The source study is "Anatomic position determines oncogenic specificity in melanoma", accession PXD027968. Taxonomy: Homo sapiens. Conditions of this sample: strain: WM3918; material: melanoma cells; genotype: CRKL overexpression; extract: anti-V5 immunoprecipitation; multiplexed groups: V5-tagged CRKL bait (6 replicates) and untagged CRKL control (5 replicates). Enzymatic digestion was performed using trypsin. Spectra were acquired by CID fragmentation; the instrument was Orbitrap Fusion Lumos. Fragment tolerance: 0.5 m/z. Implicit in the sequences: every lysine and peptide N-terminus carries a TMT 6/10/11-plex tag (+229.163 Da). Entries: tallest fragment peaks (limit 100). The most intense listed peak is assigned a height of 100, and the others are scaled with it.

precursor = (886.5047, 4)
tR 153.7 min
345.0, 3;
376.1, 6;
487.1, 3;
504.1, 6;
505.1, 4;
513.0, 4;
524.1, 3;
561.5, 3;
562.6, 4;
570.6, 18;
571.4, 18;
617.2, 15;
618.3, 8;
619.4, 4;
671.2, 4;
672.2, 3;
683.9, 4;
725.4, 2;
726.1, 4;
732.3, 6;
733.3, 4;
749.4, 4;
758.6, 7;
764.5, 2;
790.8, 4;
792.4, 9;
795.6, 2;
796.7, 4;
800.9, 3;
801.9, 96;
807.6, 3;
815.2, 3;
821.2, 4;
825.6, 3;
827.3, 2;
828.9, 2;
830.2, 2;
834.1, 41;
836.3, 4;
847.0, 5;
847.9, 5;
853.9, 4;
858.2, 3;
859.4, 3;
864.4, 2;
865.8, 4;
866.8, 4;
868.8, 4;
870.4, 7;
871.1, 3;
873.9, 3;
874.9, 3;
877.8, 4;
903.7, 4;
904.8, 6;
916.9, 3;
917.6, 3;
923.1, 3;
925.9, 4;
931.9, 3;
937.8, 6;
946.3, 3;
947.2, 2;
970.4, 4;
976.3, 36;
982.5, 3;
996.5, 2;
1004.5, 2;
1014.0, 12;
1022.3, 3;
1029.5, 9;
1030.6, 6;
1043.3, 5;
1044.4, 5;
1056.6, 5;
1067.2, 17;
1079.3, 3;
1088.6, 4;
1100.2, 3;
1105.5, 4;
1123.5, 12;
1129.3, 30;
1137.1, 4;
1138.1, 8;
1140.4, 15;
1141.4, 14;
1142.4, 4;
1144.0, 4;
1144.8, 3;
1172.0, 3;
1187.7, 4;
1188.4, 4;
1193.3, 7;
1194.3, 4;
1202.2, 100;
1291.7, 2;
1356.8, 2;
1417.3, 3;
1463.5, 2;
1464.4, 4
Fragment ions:
376.1	y1+
504.1	y2+
617.2	y3+
732.3	y4+
946.3	y6+
1140.4	y8+
570.6	y8++
1088.6	y17++
345.0	b1+
1123.5	b8+
801.9	b19+++
976.3	b24+++
834.1	b20+++ or y20-H2O+++
947.2	y6+ 13C
Likeliest peptide: DLPRPSEVNETILRPLNVEPPLTDLQK isolated at M+1
Assignment confidence: 85%
Alternatives: anything else [15%]
Mods: only the fixed ones | Molecular formula: C152[13C]8H267N39[15N]2O48 | Theoretical neutral mass: 3540.9921 Da | Cleavages seen: 9 of 26 | Protein match: Cell division cycle 5-like protein (CDC5L, Q99459) | Location: 544-570 | Protein's organism: Homo sapiens | Order not fixed by the main ion series: L2-V8, N9-E10, T11-E19, L22-T23